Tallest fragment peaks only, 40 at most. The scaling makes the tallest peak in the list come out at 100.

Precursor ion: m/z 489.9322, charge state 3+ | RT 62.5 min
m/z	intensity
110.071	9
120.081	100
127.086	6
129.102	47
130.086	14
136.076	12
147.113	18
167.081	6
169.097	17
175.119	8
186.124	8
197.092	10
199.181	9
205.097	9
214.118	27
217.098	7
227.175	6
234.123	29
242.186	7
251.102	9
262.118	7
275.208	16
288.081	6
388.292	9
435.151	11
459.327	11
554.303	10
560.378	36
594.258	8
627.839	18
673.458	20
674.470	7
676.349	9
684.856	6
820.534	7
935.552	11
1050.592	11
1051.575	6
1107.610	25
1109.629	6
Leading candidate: VNFGDDFLTALKK
Confidence in the match: 0.99
Monoisotopic mass: 1466.7769 Da; Error: -1.5 ppm; Intensity explained: 80%; Protein: Tubulin-specific chaperone E (Tbce, Q8CIV8); Neutral mass: 1466.775 Da
Labelled peaks:
120.081,F immonium
129.102,y(1)-18
560.378,y(5)
234.123,NF-28 internal
214.118,b(2)
1107.610,y(10)
673.458,y(6)
147.113,y(1)
627.839,y(11)^2
275.208,y(2)
130.086,y(1)-17
435.151,FGDD internal
935.552,y(8)
459.327,y(4)
1050.592,y(9)
197.092,b(2)-17
554.303,y(10)^2
205.097,FG internal
676.349,y(12)-17^2
388.292,y(3)
186.124,a(2)
820.534,y(7)
242.186,LK internal
262.118,NF internal
684.856,y(12)^2
288.081,GDD internal

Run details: Species listed for the study: Homo sapiens and Mus musculus. Experimental condition: strain: C57BL/6; material: cerebellum; genotype: wild type; extract: whole tissue lysate (8 M urea); method: Orbitrap Exploris 480. Enzyme used for proteolysis: trypsin. The experiment used HCD for fragmentation.